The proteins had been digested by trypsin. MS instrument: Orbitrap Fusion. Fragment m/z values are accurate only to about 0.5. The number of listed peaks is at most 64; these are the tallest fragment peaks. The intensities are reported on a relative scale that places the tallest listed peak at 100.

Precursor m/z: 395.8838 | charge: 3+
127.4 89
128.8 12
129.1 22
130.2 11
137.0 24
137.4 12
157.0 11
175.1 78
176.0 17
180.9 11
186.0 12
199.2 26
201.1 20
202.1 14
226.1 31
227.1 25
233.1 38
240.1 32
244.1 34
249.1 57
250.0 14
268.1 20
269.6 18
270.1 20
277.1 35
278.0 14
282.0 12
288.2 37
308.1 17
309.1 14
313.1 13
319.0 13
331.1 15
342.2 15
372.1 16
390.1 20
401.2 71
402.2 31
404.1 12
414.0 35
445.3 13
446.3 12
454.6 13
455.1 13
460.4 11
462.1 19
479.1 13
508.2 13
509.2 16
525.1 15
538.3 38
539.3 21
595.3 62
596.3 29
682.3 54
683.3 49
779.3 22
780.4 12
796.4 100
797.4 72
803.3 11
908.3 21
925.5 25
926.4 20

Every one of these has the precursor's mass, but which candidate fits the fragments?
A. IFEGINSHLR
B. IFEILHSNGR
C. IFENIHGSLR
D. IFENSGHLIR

Option D, IFENSGHLIR.

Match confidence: 99%
What each peak is:
ion	m/z
y1	175.1
y2	288.2
y3	401.2
y3^2+	201.1
y4	538.3
y4^2+	269.6
y5	595.3
y6	682.3
y7	796.4
y8	925.5
b3	390.1
y1-18	157.0
y7-17	779.3
b3-18	372.1
a2	233.1
y5 M+1	596.3
y7-17 M+1	780.4